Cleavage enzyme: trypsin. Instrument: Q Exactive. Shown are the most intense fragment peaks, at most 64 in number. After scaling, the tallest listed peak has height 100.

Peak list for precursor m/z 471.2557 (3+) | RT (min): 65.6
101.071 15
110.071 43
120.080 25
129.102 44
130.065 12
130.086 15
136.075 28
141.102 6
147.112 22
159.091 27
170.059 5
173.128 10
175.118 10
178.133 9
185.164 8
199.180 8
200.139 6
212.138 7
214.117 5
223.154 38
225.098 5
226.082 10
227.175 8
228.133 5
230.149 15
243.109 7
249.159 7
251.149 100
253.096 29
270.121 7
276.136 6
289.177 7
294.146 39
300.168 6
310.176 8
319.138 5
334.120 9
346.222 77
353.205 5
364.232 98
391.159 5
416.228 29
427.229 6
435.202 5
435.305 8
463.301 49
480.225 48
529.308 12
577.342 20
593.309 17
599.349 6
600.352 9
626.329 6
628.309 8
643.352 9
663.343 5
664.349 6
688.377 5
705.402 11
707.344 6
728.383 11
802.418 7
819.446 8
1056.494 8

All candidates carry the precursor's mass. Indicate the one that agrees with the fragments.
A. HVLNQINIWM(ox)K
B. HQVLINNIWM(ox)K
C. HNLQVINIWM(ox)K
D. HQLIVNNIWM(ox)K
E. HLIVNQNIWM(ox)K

Answer: E
Matched b and y ions: 8 for A, 8 for B, 8 for C, 8 for D and 13 for E.

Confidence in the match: almost certain, 99%
Fragment assignments: 251.15 is b2, 364.23 is b3, 346.22 is b3-H2O, 463.30 is b4, 480.23 is y3, 129.10 is y1-H2O, 110.07 is imm. H, 294.15 is y2, 223.15 is a2, 416.23 is y3-CH4SO, 159.09 is imm. W, 147.11 is y1, 577.34 is b5, 593.31 is y4, 130.09 is y1-NH3, 230.15 is y2-CH4SO, 101.07 is imm. Q, 529.31 is y4-CH4SO, 705.40 is b6, 643.35 is y5-CH4SO, 334.12 is internal WM(ox), 435.31 is a4, 819.45 is b7, 199.18 is internal LI-CO, 227.18 is internal LI, 289.18 is b5++, 243.11 is internal NQ, 802.42 is b7-NH3, 707.34 is y5, 276.14 is y2-H2O, 300.17 is internal IW, 200.14 is internal NI-CO, 214.12 is internal VN, 688.38 is b6-NH3, 228.13 is internal NI, 353.21 is b6++